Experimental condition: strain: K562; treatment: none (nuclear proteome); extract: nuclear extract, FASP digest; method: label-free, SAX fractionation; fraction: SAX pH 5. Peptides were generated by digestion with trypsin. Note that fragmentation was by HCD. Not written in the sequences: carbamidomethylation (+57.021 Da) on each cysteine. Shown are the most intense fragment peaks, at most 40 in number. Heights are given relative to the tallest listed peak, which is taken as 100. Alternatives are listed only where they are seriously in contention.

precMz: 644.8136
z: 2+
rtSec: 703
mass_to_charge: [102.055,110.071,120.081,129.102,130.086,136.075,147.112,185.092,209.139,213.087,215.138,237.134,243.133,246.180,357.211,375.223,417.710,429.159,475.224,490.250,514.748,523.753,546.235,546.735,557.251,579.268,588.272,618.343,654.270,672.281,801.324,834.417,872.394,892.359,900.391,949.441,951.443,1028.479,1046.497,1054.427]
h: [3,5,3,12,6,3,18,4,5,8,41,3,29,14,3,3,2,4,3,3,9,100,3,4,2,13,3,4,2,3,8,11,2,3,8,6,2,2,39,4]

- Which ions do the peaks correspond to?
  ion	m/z
y1	147.112
y2	246.180
y3	375.223
y4	490.250
y5	618.343
y7	834.417
y7++	417.710
y8	949.441
y8++	475.224
y9	1046.497
y9++	523.753
y10++	588.272
b2	243.133
y1-H2O	129.102
y1-NH3	130.086
y3-H2O	357.211
y9-H2O	1028.479
y9-H2O++	514.748
y10-H2O++	579.268
a2	215.138
internal-PD-CO	185.092
internal-PD	213.087
internal-EPDS	429.159
internal-PDSEK	557.251
internal-PDSEKD	672.281
immonium E	102.055

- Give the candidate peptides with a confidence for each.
  IEPDSEKDEVK
Probability correct: 0.99
Other candidates: none

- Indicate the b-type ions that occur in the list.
  b2.

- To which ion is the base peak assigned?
  mz=523.753; ion=y9++; description=the last 9 residues (PDSEKDEVK), charge 2+